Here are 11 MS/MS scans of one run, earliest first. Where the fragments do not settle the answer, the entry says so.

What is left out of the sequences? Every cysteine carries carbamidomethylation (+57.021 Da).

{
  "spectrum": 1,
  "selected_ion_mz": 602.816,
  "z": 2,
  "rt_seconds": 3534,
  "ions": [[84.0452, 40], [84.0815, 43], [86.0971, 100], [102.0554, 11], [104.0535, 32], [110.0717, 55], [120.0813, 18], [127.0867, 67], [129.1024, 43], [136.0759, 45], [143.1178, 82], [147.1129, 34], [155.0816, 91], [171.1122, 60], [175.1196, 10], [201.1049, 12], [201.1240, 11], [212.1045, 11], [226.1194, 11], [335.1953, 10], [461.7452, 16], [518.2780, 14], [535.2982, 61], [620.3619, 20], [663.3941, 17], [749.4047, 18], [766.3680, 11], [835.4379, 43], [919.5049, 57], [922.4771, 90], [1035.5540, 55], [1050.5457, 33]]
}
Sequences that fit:
#1 GPMGLEALTSTK | 0.99
Monoisotopic mass: 1203.6169 Da
Share of listed intensity explained: 49%
Bond coverage: 6 of 11
Fragment ions:
* 147.1129 = y1
* 335.1953 = y3
* 620.3619 = y6
* 749.4047 = y7
* 919.5049 = y9
* 1050.5457 = y10
* 155.0816 = b2
* 129.1024 = y1-H2O
* 127.0867 = a2
* 84.0452 = imm E-H2O
* 84.0815 = imm K-NH3
* 86.0971 = imm L/I
* 102.0554 = imm E
* 104.0535 = imm M

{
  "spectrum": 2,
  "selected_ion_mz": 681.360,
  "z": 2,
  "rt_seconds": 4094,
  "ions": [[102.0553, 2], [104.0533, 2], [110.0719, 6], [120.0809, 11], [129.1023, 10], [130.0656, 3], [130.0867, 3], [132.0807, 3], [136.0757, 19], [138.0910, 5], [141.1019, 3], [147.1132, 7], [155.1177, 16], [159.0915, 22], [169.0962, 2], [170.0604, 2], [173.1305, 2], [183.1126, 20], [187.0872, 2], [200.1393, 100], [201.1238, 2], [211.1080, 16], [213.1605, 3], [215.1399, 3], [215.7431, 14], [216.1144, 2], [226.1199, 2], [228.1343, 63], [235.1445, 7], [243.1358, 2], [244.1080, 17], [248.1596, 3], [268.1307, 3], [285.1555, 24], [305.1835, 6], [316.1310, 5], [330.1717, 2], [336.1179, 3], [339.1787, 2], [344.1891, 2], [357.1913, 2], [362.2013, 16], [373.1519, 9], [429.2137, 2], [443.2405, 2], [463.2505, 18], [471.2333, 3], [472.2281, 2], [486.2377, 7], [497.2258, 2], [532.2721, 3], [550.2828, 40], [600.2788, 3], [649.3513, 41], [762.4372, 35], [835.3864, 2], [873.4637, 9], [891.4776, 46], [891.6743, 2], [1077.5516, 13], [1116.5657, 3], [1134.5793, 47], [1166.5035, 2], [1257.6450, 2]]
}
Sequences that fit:
#1 NLGWEIVSTGGTK | 0.99
Monoisotopic mass: 1360.6987 Da
Share of listed intensity explained: 81%
Bond coverage: 11 of 12
Fragment ions:
* 147.1132 = y1
* 248.1596 = y2
* 305.1835 = y3
* 362.2013 = y4
* 463.2505 = y5
* 550.2828 = y6
* 649.3513 = y7
* 762.4372 = y8
* 891.4776 = y9
* 1077.5516 = y10
* 1134.5793 = y11
* 228.1343 = b2
* 285.1555 = b3
* 471.2333 = b4
* 600.2788 = b5
* 129.1023 = y1-H2O
* 130.0867 = y1-NH3
* 344.1891 = y4-H2O
* 532.2721 = y6-H2O
* 873.4637 = y9-H2O
* 1116.5657 = y11-H2O
* 211.1080 = b2-NH3
* 268.1307 = b3-NH3
* 200.1393 = a2
* 443.2405 = a4
* 213.1605 = internal IV
* 215.1399 = internal EI-CO
* 216.1144 = internal GW-CO
* 243.1358 = internal EI
* 244.1080 = internal GW
* 316.1310 = internal WE
* 357.1913 = internal LGW
* 373.1519 = internal GWE
* 429.2137 = internal WEI
* 486.2377 = internal LGWE
* 102.0553 = imm E
* 159.0915 = imm W

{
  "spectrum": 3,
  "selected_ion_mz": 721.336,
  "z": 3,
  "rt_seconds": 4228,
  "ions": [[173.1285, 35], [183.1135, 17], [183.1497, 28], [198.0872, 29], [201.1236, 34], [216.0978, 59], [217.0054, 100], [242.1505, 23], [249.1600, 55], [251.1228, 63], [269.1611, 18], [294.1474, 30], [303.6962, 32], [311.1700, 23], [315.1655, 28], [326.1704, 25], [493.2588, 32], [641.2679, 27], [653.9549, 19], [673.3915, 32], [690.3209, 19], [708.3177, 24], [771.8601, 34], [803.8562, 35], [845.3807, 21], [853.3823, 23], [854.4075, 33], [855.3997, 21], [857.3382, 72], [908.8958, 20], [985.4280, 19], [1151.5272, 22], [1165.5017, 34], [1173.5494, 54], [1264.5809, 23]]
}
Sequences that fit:
#1 AGINTVYDLTEKSESEMM[Oxidation]K | 0.75
#2 AGINTVYDLTEKSESEM[Oxidation]MK | 0.10
Fragment ions under the best match:
* 294.1474 = y2
* 641.2679 = y5
* 857.3382 = y7
* 985.4280 = y8
* 803.8562 = y13 2+
* 853.3823 = y14 2+
* 242.1505 = b3
* 1151.5272 = y10-CH4SO

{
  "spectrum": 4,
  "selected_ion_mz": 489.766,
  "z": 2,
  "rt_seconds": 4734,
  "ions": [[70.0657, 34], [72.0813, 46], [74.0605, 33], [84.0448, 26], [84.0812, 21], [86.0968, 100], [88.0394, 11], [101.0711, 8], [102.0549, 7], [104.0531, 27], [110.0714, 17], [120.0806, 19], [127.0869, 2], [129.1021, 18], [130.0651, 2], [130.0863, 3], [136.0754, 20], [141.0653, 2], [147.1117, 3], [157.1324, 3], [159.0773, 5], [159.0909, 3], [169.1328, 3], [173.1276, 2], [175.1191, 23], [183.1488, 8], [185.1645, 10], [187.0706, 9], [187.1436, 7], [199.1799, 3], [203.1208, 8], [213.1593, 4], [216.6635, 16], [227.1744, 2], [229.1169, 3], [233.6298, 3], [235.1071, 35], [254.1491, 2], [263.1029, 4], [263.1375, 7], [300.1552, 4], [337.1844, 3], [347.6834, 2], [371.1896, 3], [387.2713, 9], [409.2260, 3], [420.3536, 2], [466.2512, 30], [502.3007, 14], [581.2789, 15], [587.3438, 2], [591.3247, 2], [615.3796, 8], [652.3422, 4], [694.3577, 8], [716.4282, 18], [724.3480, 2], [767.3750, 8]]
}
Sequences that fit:
#1 DFTIDIVR | 0.99
Monoisotopic mass: 977.5182 Da
Share of listed intensity explained: 48%
Bond coverage: 5 of 7
Fragment ions:
* 175.1191 = y1
* 387.2713 = y3
* 502.3007 = y4
* 615.3796 = y5
* 716.4282 = y6
* 263.1029 = b2
* 88.0394 = a1
* 235.1071 = a2
* 185.1645 = internal IV-CO
* 213.1593 = internal IV
* 229.1169 = internal ID
* 72.0813 = imm V
* 74.0605 = imm T
* 86.0968 = imm L/I
* 120.0806 = imm F

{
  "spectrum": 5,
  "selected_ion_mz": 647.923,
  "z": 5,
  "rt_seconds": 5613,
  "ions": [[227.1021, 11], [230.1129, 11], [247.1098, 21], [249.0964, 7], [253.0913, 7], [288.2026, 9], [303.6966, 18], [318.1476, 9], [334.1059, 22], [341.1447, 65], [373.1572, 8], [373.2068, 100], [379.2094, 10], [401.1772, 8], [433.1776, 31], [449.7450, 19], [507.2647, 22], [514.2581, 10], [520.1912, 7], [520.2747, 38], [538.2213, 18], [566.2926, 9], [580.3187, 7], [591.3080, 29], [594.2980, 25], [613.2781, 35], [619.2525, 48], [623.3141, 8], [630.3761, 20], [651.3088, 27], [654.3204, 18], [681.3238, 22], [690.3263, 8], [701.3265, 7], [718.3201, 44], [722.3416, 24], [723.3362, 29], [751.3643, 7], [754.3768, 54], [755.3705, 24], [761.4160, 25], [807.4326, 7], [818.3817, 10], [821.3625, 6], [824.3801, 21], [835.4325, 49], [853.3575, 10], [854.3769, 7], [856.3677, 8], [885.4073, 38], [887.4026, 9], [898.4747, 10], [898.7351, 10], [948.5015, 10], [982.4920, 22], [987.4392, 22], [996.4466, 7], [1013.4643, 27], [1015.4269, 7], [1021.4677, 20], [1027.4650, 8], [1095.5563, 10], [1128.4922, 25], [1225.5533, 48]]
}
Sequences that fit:
#1 VLGEVDHLAIFPATHFMTNDEHMEVAIAK | 0.60
#2 other | 0.40
Fragment ions:
* 630.3761 = y6
* 761.4160 = y7
* 898.4747 = y8
* 449.7450 = y8 2+
* 514.2581 = y9 2+
* 818.3817 = y14 2+
* 1021.4677 = y18 2+
* 681.3238 = y18 3+
Likely interfering peptide: VM[Oxidation]ADWVPDQMYAFPEK [z=3] - b2 247.1098, b3 318.1476, y3 373.2068, y4 520.2747, y5 591.3080, b5 619.2525, b6 718.3201, y7 885.4073, y8 1013.4643, y9 1128.4922, y10 1225.5533

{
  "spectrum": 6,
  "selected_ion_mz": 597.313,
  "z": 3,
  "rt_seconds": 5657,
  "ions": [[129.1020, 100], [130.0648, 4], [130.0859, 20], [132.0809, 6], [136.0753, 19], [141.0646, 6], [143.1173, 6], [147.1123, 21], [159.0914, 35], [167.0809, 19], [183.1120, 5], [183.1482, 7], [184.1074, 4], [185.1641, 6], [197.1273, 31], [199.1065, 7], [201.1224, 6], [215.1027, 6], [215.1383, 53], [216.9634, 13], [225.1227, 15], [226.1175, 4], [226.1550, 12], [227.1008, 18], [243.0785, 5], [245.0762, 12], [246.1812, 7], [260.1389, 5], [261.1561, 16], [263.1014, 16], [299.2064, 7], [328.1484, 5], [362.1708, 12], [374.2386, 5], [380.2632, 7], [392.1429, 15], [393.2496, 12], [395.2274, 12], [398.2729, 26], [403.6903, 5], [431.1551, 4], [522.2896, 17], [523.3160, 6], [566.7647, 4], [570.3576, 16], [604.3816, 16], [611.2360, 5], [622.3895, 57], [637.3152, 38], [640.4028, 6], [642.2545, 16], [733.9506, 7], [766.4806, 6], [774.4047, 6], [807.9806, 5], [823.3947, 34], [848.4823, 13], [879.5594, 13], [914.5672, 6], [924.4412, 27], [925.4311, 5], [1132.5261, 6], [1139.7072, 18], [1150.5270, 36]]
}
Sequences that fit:
#1 ELGLKVPETWDEFVK | 0.90
Monoisotopic mass: 1788.9298 Da
Share of listed intensity explained: 68%
Bond coverage: 9 of 14
Fragment ions:
* 147.1123 = y1
* 246.1812 = y2
* 393.2496 = y3
* 197.1273 = y3 2+
* 522.2896 = y4
* 637.3152 = y5
* 823.3947 = y6
* 924.4412 = y7
* 1150.5270 = y9
* 774.4047 = y13 2+
* 640.4028 = b6
* 129.1020 = y1-H2O
* 130.0859 = y1-NH3
* 403.6903 = y6-NH3 2+
* 1132.5261 = y9-H2O
* 566.7647 = y9-H2O 2+
* 225.1227 = b2-H2O
* 395.2274 = b4-H2O
* 523.3160 = b5-H2O
* 622.3895 = b6-H2O
* 848.4823 = b8-H2O
* 215.1383 = a2
* 199.1065 = internal PE-CO
* 227.1008 = internal PE
* 245.0762 = internal DE
* 299.2064 = internal GLK
* 328.1484 = internal PET
* 392.1429 = internal DEF
* 398.2729 = internal GLKV
* 431.1551 = internal WDE
* 159.0914 = imm W

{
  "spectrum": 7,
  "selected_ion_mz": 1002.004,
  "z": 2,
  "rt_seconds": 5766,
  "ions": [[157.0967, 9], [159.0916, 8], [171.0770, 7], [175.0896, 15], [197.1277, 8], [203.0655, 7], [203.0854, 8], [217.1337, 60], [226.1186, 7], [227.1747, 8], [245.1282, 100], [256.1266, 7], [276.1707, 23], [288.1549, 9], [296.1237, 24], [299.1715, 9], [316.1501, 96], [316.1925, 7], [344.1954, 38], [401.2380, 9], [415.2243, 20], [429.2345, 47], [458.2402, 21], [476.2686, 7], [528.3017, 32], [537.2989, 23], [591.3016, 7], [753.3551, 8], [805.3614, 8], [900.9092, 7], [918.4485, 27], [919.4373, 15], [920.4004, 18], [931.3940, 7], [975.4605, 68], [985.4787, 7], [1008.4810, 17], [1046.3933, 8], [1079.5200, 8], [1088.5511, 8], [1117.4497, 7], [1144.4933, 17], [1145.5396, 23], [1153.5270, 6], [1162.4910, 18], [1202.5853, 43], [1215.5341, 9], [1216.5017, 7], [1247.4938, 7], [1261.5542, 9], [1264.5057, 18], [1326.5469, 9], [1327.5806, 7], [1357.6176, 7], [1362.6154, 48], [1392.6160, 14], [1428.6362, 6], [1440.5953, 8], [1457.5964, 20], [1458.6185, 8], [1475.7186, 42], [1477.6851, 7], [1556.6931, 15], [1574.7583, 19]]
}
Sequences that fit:
#1 SDLIVLCGGLGPTEDDLTK | 0.99
Monoisotopic mass: 2001.9929 Da
Share of listed intensity explained: 40%
Bond coverage: 11 of 18
Fragment ions:
* 476.2686 = y4
* 591.3016 = y5
* 918.4485 = y8
* 975.4605 = y9
* 1088.5511 = y10
* 1202.5853 = y12
* 1362.6154 = y13
* 1475.7186 = y14
* 1574.7583 = y15
* 203.0655 = b2
* 316.1501 = b3
* 429.2345 = b4
* 528.3017 = b5
* 288.1549 = a3
* 401.2380 = a4
* 256.1266 = internal GPT

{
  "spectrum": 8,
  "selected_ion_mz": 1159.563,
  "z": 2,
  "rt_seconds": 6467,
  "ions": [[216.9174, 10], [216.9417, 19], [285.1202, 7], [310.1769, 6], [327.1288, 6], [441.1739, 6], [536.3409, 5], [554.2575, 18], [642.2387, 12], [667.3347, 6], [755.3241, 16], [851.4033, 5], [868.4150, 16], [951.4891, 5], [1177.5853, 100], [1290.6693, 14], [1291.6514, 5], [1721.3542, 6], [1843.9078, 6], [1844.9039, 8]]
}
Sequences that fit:
#1 AVSGCPNDNLIPEWNDLIYK | 0.90
Monoisotopic mass: 2317.1049 Da
Share of listed intensity explained: 65%
Bond coverage: 6 of 19
Fragment ions:
* 310.1769 = y2
* 536.3409 = y4
* 951.4891 = y7
* 1177.5853 = y9
* 1290.6693 = y10
* 1843.9078 = y15
* 327.1288 = internal PND
* 441.1739 = internal PNDN
* 554.2575 = internal PNDNL
* 667.3347 = internal PNDNLI
* 1844.9039 = y15 isotope

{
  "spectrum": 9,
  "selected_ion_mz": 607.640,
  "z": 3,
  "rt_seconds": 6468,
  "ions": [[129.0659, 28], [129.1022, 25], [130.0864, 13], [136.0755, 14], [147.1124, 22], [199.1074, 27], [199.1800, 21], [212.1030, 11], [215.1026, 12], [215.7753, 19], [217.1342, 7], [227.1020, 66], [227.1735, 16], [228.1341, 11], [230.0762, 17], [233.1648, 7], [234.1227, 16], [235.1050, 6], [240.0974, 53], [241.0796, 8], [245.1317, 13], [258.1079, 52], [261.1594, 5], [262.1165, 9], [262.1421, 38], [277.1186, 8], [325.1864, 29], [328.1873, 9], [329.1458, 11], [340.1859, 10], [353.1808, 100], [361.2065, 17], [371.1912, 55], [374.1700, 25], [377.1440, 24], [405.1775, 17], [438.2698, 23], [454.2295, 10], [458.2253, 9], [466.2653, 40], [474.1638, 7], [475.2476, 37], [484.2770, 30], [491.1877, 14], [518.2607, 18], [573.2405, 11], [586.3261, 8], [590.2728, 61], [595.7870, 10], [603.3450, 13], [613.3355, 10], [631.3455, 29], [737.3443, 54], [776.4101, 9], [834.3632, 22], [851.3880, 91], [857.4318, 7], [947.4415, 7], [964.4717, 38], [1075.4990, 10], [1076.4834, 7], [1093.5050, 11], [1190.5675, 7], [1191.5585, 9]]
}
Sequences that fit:
#1 EQLIFPEINFDNVDK | 0.99
Monoisotopic mass: 1819.8992 Da
Share of listed intensity explained: 83%
Bond coverage: 13 of 14
Fragment ions:
* 147.1124 = y1
* 262.1421 = y2
* 361.2065 = y3
* 475.2476 = y4
* 590.2728 = y5
* 737.3443 = y6
* 851.3880 = y7
* 964.4717 = y8
* 1093.5050 = y9
* 1190.5675 = y10
* 595.7870 = y10 2+
* 258.1079 = b2
* 371.1912 = b3
* 484.2770 = b4
* 631.3455 = b5
* 857.4318 = b7
* 129.1022 = y1-H2O
* 130.0864 = y1-NH3
* 458.2253 = y4-NH3
* 834.3632 = y7-NH3
* 947.4415 = y8-NH3
* 1075.4990 = y9-H2O
* 1076.4834 = y9-NH3
* 240.0974 = b2-H2O
* 241.0796 = b2-NH3
* 353.1808 = b3-H2O
* 466.2653 = b4-H2O
* 613.3355 = b5-H2O
* 603.3450 = a5
* 199.1074 = internal PE-CO
* 199.1800 = internal LI-CO
* 215.1026 = internal VD
* 227.1020 = internal PE
* 227.1735 = internal LI
* 228.1341 = internal IN
* 230.0762 = internal DN
* 233.1648 = internal IF-CO
* 234.1227 = internal NF-CO
* 261.1594 = internal IF
* 262.1165 = internal NF
* 329.1458 = internal DNV
* 340.1859 = internal PEI
* 374.1700 = internal FPE
* 377.1440 = internal NFD
* 454.2295 = internal PEIN
* 491.1877 = internal NFDN

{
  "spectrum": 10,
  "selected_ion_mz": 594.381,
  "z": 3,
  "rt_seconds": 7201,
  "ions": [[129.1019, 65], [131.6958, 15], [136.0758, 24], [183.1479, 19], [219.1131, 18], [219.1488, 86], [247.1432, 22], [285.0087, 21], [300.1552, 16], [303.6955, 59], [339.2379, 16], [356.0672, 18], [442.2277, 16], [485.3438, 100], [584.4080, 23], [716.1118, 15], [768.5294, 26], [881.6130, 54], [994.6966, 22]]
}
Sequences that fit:
#1 VFAALADVIILAVPIKK | 0.90
Monoisotopic mass: 1780.1226 Da
Share of listed intensity explained: 71%
Bond coverage: 6 of 16
Fragment ions:
* 485.3438 = y4
* 584.4080 = y5
* 768.5294 = y7
* 881.6130 = y8
* 994.6966 = y9
* 247.1432 = b2
* 129.1019 = y1-H2O
* 219.1488 = a2
* 219.1131 = internal FA
* 300.1552 = internal LAD
* 339.2379 = internal PIK

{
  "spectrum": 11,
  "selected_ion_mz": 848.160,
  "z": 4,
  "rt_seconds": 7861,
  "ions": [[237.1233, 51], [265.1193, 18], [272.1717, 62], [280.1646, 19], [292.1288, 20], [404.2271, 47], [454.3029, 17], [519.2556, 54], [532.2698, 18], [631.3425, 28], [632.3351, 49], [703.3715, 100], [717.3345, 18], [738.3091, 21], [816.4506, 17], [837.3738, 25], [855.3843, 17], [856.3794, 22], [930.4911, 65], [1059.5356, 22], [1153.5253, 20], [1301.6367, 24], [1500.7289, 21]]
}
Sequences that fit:
#1 TYTEGFGVPSLYAVYQNPTGNAENIALDWAK | 0.90
Monoisotopic mass: 3388.6252 Da
Share of listed intensity explained: 76%
Bond coverage: 10 of 30
Fragment ions:
* 404.2271 = y3
* 519.2556 = y4
* 632.3351 = y5
* 703.3715 = y6
* 816.4506 = y7
* 930.4911 = y8
* 1059.5356 = y9
* 1301.6367 = y12
* 265.1193 = b2
* 855.3843 = b8
* 738.3091 = b7-H2O
* 837.3738 = b8-H2O
* 237.1233 = a2
* 292.1288 = internal YQ
* 532.2698 = internal PSLYA
* 631.3425 = internal PSLYAV

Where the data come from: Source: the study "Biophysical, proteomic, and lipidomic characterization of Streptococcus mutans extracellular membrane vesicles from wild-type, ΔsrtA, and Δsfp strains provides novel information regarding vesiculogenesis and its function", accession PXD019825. Taxon: Streptococcus mutans serotype C. Sample details: material: cytoplasmic membrane; medium: Terleckyj defined medium; genotype: srtA deletion. Proteins were subjected to digestion with trypsin. Measurements were performed with Q Exactive HF as the instrument.